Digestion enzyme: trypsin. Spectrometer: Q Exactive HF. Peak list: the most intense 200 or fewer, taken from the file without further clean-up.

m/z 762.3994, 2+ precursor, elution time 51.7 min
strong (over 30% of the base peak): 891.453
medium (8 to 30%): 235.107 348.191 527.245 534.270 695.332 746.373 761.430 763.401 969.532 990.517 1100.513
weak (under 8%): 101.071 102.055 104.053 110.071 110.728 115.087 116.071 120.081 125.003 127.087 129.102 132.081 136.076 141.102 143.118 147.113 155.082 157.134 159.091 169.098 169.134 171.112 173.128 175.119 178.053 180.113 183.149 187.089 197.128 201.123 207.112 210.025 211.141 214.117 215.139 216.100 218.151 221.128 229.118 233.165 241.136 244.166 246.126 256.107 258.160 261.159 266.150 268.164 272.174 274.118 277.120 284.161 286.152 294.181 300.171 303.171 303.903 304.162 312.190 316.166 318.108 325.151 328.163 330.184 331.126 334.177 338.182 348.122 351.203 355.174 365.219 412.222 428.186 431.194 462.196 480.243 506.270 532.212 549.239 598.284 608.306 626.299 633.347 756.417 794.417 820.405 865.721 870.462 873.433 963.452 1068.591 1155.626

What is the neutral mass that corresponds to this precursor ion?
Subtract 1.00728 from the m/z and multiply the result by 2: 1522.784 Da.

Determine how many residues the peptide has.
13 amino acid residues.

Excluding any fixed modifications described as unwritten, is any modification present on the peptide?
No, none to report.

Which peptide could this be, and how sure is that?
SFLWVPVSQDAFK
P(correct): 0.99

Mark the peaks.
m/z 101.071: imm. Q
m/z 120.081: imm. F
m/z 129.102: y1-18
m/z 147.113: y1
m/z 159.091: imm. W
m/z 169.134: internal VP-28
m/z 197.128: internal VP
m/z 207.112: a2
m/z 233.165: internal FL-28
m/z 235.107: b2
m/z 258.160: internal WV-28
m/z 261.159: internal FL
m/z 266.150: internal PVS-18
m/z 272.174: internal LW-28
m/z 284.161: internal PVS
m/z 286.152: internal WV
m/z 294.181: y2
m/z 300.171: internal LW
m/z 330.184: b3-18
m/z 331.126: internal SQD
m/z 348.191: b3
m/z 365.219: y3
m/z 462.196: internal QDAF
m/z 480.243: y4
m/z 527.245: internal PVSQD
m/z 534.270: b4
m/z 598.284: internal PVSQDA
m/z 608.306: y5
m/z 633.347: b5
m/z 695.332: y6
m/z 794.417: y7
m/z 873.433: y8-18
m/z 891.453: y8
m/z 990.517: y9

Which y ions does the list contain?
y1, y2, y3, y4, y5, y6, y7, y8 and y9.

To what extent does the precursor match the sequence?
Calculation gives m/z 762.3983, hence an error of +1.5 ppm.

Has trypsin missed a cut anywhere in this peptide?
None.